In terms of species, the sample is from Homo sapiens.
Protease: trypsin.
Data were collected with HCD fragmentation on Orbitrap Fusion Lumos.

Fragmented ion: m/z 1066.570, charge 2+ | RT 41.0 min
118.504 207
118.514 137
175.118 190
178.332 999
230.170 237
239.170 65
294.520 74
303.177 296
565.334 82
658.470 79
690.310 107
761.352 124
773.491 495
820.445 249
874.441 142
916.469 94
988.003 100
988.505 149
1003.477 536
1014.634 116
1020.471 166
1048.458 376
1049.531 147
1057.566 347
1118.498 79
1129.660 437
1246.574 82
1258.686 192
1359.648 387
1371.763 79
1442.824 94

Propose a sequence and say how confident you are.
(+229.16)-AK(+229.16)DLQDELAGNSEQR
ID confidence: almost certain

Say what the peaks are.
y1 = 175.118, y2 = 303.177, y6 = 690.310, y7 = 761.352, y8 = 874.441, y9 = 1003.477, y10 = 1118.498, y11 = 1246.574, y12 = 1359.648, y14++ = 916.469, b2 = 658.470, b3 = 773.491, b5 = 1014.634, b6 = 1129.660, b9 = 1442.824, p-H2O++ = 1057.566, intact tag = 230.170

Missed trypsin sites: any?
The number of missed sites is 1: after K2.

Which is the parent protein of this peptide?
Structural maintenance of chromosomes protein 3 (SMC3, Q9UQE7), residues 309 to 323.